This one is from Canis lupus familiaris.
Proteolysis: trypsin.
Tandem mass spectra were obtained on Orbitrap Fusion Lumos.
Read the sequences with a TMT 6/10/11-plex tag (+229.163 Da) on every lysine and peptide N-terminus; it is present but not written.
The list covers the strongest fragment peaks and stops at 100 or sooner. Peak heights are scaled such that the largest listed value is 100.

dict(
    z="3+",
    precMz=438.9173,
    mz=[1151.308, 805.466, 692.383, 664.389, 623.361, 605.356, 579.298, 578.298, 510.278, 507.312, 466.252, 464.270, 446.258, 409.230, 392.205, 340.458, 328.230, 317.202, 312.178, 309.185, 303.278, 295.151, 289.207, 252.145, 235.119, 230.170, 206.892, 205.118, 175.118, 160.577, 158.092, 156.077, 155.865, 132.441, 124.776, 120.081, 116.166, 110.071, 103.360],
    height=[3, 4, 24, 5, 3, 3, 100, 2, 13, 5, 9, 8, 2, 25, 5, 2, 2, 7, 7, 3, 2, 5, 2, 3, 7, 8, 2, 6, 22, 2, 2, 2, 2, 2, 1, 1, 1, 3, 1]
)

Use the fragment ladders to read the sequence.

Precursor neutral mass is 1313.730 Da (m/z 438.9173, charge state 3+).

y series, reading in from the C-terminus, initial value water plus a proton (19.018):
y1 175.118: +156.100 = R
y2 312.178: +137.060 = H
y3 409.230: +97.052 = P
y4 510.278: +101.048 = T
y5 623.361: +113.083 = L/I
MH+ exceeds the last y ion by 691.38, corresponding to a gap (residues unknown)

b-ion series, N-terminus onward, starting at 1.007 (a proton):
b1 317.202: +316.195 = S with the terminal +229.16
b2 464.270: +147.068 = F
b3 579.298: +115.028 = D
b4 692.383: +113.085 = L/I
b5 805.466: +113.083 = L/I

For the matched peptide, SFDLLTPHR, the calculated mass is 1313.729 Da. The mass differences alone cannot distinguish L from I.

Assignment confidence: 0.99
Annotated peaks: 579.298 (b3) | 409.230 (y3) | 692.383 (b4) | 175.118 (y1) | 510.278 (y4) | 230.170 (tag ion) | 464.270 (b2) | 312.178 (y2) | 235.119 (internal-PH) | 317.202 (b1) | 205.118 (y3^2) | 664.389 (a4) | 295.151 (y2-NH3) | 392.205 (y3-NH3) | 805.466 (b5) | 623.361 (y5) | 110.071 (imm H) | 605.356 (y5-H2O) | 289.207 (a1) | 158.092 (y1-NH3) | 446.258 (b2-H2O) | 120.081 (imm F)